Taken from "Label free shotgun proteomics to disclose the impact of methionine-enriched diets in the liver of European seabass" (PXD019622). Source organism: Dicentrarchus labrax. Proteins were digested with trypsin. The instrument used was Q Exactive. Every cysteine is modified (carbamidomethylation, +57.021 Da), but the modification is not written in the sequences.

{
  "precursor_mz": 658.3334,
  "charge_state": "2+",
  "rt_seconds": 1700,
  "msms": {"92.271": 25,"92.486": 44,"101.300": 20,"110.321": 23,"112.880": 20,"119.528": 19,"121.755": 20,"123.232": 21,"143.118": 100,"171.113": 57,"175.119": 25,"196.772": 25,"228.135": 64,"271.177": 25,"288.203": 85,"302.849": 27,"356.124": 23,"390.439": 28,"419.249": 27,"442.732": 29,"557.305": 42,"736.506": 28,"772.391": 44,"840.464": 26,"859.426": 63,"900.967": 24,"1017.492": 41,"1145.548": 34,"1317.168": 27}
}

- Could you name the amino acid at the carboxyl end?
  Arginine [R].

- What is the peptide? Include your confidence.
  AVGASASSQGPDLR
Estimated probability: 99%

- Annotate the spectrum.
  143.118 → a2
288.203 → y2
228.135 → b3
859.426 → y8
171.113 → b2
772.391 → y7
557.305 → y5
1017.492 → y10
1145.548 → y12
271.177 → y2-NH3
175.119 → y1

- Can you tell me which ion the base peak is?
  The annotation at m/z 143.118 is a2, which stands for the first 2 residues (AV), charge 1+, minus CO.

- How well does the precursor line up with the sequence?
  theoretical_mz=658.3337; error=-0.4 ppm.

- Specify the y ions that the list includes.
  y1, y2, y5, y7, y8, y10 and y12.

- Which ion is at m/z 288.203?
  m/z 288.203, ion y2, the last 2 residues (LR), charge 1+.